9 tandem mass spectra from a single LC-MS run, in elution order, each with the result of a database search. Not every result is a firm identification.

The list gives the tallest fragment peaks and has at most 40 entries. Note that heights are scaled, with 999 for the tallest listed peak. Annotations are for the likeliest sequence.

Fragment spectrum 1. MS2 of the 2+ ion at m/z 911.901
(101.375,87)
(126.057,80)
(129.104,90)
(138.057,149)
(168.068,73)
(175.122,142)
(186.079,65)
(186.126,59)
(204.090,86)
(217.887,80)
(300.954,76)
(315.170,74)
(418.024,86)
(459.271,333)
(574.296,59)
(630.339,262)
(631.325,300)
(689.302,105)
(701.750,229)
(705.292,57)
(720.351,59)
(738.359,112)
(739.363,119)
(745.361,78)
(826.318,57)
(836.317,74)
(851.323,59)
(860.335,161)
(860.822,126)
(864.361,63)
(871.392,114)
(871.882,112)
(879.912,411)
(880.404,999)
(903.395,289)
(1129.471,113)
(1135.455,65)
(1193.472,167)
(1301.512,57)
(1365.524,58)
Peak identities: 175.122 is y1; 186.126 is b2; 315.170 is b3; 459.271 is y4; 630.339 is y6; 689.302 is b6; 745.361 is y7; 903.395 is precursor-NH3 2+; 1129.471 is b10-CH4SO; 1193.472 is b10
Candidates:
#1 KGEMQDM[+15.9949]QNN[+0.9840]GNGQVR (unlikely, 30%)
#2 KGEMQDM[+15.9949]QNNGN[+0.9840]GQVR (unlikely, 10%)

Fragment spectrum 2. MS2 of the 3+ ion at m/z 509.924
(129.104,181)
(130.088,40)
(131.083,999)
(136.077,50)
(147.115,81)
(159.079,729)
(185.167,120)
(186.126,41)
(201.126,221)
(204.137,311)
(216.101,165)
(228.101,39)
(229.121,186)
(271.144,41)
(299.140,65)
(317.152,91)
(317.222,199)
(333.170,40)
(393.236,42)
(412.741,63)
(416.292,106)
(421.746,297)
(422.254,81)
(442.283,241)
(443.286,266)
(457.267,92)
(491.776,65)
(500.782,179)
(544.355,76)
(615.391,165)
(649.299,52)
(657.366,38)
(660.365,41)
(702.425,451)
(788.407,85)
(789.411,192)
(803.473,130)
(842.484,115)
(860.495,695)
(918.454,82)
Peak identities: no ion series assigned
Candidates: no confident match

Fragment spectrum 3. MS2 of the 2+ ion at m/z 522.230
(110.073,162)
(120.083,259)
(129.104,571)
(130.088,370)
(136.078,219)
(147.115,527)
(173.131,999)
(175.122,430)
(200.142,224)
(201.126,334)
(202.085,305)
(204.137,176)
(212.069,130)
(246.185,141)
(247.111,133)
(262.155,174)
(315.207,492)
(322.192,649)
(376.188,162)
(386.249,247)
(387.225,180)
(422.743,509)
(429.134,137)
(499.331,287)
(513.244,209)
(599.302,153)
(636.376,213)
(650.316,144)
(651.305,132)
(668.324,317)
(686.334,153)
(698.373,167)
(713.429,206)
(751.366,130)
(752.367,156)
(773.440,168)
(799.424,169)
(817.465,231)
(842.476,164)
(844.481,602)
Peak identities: 120.083 is imm(F); 175.122 is y1; 212.069 is b2-NH3; 322.192 is y2; 668.324 is y4
Candidates:
#1 NNM[+15.9949]QW[+31.9898]FR (probable, 85%)
Modifications: oxidation on M3 and dioxidation on W5
Calculated monoisotopic mass: 1042.4291 Da
Intensity explained: 16%

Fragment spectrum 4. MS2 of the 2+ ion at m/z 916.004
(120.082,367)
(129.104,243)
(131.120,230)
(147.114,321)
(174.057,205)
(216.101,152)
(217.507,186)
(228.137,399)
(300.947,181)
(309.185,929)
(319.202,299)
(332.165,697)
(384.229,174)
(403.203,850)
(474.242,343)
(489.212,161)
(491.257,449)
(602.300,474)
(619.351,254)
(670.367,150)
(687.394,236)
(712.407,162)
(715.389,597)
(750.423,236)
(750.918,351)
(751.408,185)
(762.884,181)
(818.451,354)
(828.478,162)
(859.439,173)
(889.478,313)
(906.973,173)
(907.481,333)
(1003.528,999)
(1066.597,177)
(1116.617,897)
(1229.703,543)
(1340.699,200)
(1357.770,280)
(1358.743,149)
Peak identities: 129.104 is y1-H2O; 147.114 is y1; 228.137 is int(IN); 319.202 is y3; 332.165 is b2; 384.229 is int(AAQL); 403.203 is b3; 474.242 is b4; 489.212 is int(W[+31.9898]AAQ); 491.257 is y5; 602.300 is b5; 619.351 is y6; 687.394 is a6; 715.389 is b6; 750.423 is y15 2+; 750.918 is y15 2+ iso1; 818.451 is y8; 828.478 is b7; 889.478 is y9; 907.481 is precursor-NH3 2+; 1003.528 is y10; 1066.597 is b10-H2O; 1116.617 is y11; 1229.703 is y12; 1357.770 is y13
Candidates:
#1 LW[+31.9898]AAQLINAAQKGDTAK (probable, 90%)
Modifications: dioxidation on W2
Calculated monoisotopic mass: 1829.9636 Da
Intensity explained: 74%

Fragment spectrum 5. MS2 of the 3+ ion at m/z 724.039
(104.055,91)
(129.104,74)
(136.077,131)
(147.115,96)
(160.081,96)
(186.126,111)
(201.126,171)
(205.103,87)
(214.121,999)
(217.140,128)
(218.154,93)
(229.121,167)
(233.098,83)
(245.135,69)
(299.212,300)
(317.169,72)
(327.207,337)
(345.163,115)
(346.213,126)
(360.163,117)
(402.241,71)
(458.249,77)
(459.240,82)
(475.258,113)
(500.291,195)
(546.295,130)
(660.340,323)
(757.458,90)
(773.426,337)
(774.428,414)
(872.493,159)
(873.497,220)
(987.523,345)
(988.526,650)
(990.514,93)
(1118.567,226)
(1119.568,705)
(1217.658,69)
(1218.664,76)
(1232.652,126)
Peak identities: 104.055 is imm(M); 136.077 is imm(Y); 205.103 is a2; 233.098 is b2; 500.291 is y4
Candidates:
#1 MTYTAINQILM[+15.9949]EKDPEVR at M+2 (unlikely, 20%)
#2 GSYALALM[+15.9949]DLENPDAIYVAK (unlikely, 15%)
#3 MTYTAIN[+0.9840]QILM[+15.9949]EKDPEVR at M+1 (unlikely, 5%)

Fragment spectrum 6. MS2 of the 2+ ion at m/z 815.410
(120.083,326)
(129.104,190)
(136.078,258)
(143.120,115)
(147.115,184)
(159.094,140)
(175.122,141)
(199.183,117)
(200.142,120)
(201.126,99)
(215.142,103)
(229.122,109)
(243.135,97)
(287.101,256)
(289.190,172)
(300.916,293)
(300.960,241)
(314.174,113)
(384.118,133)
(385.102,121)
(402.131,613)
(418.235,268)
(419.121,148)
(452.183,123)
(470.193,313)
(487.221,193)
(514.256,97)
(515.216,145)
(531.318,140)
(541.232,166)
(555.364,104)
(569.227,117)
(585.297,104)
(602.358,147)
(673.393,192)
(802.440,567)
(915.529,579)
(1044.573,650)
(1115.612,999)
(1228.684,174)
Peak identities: 129.104 is y1-H2O; 147.115 is y1; 200.142 is y2-H2O; 201.126 is y2-NH3; 215.142 is int(EI-CO); 229.122 is int(DL); 243.135 is int(EI); 287.101 is b3; 289.190 is y3; 314.174 is int(LAE); 384.118 is b4-H2O; 385.102 is b4-NH3; 402.131 is b4; 418.235 is y4; 487.221 is a5; 515.216 is b5; 531.318 is y5; 569.227 is b6-NH3; 602.358 is y6; 673.393 is y7; 802.440 is y8; 915.529 is y9; 1044.573 is y10; 1115.612 is y11; 1228.684 is y12
Candidates:
#1 DGNDLAEIEAAIEAAK (probable, 90%)
#2 DGNDLAEIEAAIAEAK (unlikely, 10%)
Modifications: none
Calculated monoisotopic mass: 1628.7893 Da
Intensity explained: 71%

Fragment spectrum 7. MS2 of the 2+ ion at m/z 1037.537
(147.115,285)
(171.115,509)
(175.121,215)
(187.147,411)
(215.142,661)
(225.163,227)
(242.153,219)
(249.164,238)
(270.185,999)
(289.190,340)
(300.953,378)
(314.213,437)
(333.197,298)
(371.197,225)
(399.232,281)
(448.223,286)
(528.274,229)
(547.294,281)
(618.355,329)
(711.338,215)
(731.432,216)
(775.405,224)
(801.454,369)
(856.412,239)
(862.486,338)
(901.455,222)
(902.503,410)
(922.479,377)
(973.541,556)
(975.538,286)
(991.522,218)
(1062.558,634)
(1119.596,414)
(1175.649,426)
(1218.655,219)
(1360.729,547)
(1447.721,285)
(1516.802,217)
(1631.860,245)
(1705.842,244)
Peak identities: 147.115 is y1; 171.115 is b2; 270.185 is b3; 289.190 is y3; 399.232 is int(AVVE); 618.355 is y6; 731.432 is y7; 856.412 is b8; 862.486 is y8; 991.522 is y9; 1119.596 is y10; 1218.655 is y11; 1447.721 is y13; 1705.842 is y15
Candidates:
#1 VAVVEENDVQQ[+0.9840]MIDTLAAK (probable, 95%)
Modifications: deamidation on Q11
Calculated monoisotopic mass: 2073.0300 Da
Intensity explained: 36%

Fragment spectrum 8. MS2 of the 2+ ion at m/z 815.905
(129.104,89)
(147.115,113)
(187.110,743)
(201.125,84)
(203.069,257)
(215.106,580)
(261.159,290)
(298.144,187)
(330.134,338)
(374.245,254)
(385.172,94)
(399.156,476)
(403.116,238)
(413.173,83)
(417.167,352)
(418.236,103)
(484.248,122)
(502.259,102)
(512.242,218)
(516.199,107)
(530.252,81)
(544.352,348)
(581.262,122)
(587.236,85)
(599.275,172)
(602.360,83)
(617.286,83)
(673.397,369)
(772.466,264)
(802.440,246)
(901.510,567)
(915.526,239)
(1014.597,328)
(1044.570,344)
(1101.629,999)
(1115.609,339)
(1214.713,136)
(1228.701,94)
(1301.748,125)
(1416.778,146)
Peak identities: 129.104 is y1-H2O; 147.115 is y1; 201.125 is y2-NH3; 403.116 is b4; 418.236 is y4; 516.199 is b5; 587.236 is b6; 602.360 is y6; 673.397 is y7; 802.440 is y8; 915.526 is y9; 1044.570 is y10; 1115.609 is y11; 1228.701 is y12
Candidates:
#1 DGN[+0.9840]DLAEIEAAIEAAK (probable, 95%)
Modifications: deamidation on N3
Calculated monoisotopic mass: 1629.7734 Da
Intensity explained: 25%

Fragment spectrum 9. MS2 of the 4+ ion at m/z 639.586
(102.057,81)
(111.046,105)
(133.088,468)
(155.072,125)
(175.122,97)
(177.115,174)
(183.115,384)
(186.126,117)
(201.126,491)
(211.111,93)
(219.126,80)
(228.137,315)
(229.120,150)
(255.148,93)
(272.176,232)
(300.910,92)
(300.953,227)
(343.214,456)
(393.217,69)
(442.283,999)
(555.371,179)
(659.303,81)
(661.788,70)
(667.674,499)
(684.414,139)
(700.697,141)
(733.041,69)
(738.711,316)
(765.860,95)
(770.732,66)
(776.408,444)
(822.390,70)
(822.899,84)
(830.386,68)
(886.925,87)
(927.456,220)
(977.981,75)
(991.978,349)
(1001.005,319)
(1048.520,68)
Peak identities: 102.057 is a1; 175.122 is y1; 201.126 is a2; 211.111 is b2-H2O; 228.137 is int(LN); 229.120 is b2; 255.148 is y2-NH3; 272.176 is y2; 343.214 is y3; 442.283 is y4; 555.371 is y5; 661.788 is y12 2+; 684.414 is y6; 765.860 is y14-H2O 2+; 822.899 is y15-NH3 2+; 1001.005 is y18 2+
Candidates:
#1 EVLNVPELILIPC[+57.0215]GNGDEIVAPR + a calcium ion in place of two protons (+37.947 Da) (site open) (possible, 40%)

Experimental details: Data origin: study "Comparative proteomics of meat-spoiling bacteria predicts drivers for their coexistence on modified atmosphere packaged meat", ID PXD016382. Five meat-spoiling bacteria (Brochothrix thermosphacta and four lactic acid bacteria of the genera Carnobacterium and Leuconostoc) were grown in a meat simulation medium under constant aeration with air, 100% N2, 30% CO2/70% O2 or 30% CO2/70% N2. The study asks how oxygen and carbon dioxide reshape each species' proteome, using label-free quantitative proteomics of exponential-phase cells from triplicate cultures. Recorded for this sample: material: bacterial cells; medium: meat simulation medium; time: exponential growth phase. Digested with trypsin. The peptide ions were fragmented by HCD; the mass spectrometer was Q Exactive HF-X.